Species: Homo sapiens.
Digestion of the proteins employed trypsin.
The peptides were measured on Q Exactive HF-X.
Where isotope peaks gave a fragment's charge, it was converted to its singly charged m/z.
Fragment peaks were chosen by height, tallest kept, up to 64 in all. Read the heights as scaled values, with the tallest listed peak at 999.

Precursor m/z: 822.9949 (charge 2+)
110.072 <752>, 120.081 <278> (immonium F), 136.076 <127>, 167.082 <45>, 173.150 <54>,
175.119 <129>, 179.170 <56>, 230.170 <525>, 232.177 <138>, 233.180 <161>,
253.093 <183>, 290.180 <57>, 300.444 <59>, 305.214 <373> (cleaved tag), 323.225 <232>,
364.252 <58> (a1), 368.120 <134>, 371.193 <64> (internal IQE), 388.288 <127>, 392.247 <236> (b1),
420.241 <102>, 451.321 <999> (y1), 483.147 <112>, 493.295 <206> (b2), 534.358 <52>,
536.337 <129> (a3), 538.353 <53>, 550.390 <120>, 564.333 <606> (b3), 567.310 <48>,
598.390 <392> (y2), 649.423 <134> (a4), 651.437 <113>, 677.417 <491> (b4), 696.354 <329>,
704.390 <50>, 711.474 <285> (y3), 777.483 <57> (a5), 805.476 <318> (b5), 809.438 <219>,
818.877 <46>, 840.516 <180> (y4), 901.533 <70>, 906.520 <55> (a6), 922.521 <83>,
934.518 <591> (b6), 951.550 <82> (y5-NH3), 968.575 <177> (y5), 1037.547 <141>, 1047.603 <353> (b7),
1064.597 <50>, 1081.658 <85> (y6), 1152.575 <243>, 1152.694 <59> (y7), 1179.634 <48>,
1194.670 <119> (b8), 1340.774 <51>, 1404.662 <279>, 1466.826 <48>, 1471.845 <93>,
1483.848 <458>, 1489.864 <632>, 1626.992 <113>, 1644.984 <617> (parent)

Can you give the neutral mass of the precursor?
1643.975 Da. Working: subtract the proton mass 1.00728 from the m/z, then multiply by 2.

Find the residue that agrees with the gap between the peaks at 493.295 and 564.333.
A residue mass of 71.037, that of alanine (A), matches the observed gap of 71.038.

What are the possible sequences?
* [+304.2071]-STAIQELFK[+304.2071]	confident